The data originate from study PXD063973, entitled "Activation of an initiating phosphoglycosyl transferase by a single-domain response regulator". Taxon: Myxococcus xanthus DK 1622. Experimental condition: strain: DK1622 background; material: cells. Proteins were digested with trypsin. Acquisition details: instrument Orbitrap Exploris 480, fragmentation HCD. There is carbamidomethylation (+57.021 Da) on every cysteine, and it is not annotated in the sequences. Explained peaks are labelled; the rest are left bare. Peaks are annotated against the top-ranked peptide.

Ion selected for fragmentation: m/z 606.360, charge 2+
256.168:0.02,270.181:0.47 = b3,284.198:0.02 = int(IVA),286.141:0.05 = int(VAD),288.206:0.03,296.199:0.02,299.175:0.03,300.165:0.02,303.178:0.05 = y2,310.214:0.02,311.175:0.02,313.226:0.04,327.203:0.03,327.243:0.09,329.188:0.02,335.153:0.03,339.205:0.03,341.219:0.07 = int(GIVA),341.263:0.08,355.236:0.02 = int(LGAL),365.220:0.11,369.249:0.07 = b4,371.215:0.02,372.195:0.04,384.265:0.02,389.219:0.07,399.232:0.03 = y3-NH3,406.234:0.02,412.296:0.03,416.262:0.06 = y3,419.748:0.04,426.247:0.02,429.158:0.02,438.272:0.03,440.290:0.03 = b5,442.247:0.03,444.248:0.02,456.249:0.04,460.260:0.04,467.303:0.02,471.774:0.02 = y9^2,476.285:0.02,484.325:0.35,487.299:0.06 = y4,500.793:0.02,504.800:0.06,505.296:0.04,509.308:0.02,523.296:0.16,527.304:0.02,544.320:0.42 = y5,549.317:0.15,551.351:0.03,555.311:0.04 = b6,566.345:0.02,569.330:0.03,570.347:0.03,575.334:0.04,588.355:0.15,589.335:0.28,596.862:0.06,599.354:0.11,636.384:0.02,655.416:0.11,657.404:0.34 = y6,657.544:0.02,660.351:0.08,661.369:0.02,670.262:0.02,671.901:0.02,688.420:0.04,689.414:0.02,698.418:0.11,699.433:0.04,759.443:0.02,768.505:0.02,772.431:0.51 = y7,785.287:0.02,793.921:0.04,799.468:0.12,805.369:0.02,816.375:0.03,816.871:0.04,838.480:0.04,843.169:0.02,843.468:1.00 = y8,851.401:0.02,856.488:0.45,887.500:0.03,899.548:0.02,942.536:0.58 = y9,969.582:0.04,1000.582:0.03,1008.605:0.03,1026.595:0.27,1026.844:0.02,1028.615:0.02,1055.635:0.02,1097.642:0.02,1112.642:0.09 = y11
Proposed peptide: VGIVADLGALQR
Est. probability: 99%
PTMs: none | Calculated mass: 1210.7034 Da | Share of listed intensity explained: 47% | Bonds covered: 9 of 11 | Taxon: Myxococcus xanthus | Measured neutral mass: 1210.705 Da